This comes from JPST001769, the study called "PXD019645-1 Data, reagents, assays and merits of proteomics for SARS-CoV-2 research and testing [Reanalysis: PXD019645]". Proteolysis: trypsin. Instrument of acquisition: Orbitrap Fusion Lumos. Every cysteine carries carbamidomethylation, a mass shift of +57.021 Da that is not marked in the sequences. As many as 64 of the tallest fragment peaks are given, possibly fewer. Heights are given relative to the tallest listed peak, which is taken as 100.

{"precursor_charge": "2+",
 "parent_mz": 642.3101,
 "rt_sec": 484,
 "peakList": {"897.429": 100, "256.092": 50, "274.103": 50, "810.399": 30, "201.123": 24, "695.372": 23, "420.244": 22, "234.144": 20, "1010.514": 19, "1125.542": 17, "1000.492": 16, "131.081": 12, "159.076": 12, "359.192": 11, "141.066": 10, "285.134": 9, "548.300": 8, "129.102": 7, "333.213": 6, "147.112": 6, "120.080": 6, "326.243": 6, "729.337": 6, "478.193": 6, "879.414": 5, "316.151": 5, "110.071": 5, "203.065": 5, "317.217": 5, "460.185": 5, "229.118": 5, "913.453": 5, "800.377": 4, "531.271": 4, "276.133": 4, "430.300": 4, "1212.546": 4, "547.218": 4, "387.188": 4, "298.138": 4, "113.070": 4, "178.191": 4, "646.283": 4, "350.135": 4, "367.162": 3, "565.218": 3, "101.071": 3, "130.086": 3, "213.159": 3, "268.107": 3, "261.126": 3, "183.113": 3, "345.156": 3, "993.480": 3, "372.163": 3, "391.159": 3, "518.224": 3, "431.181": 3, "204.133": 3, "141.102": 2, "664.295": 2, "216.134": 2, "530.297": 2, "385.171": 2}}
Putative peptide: ASDLSDFQSVSK (confident)
Modifications: none | Molecular formula: C54H86N14O22 | Mass error: +1.2 ppm | Intensity explained: 81% | Backbone bonds with an ion: 10 of 11
Identified fragments: 897.429 -> y8; 256.092 -> b3-H2O; 274.103 -> b3; 810.399 -> y7; 201.123 -> int. LS; 695.372 -> y6; 420.244 -> y4; 234.144 -> y2; 1010.514 -> y9; 1125.542 -> y10; 131.081 -> a2; 159.076 -> b2; 359.192 -> a4; 141.066 -> b2-H2O; 548.300 -> y5; 129.102 -> y1-H2O; 333.213 -> y3; 147.112 -> y1; 120.080 -> Imm-F; 478.193 -> int. SDFQ; 879.414 -> y8-H2O; 316.151 -> int. SDL; 203.065 -> int. SD; 229.118 -> int. DL; 531.271 -> y5-NH3; 276.133 -> int. FQ; 387.188 -> b4; 298.138 -> int. SDL-H2O; 350.135 -> int. SDF; 101.071 -> Imm-Q; 130.086 -> y1-NH3; 183.113 -> int. LS-H2O; 993.480 -> y9-NH3; 391.159 -> int. DFQ; 216.134 -> y2-H2O; 530.297 -> y5-H2O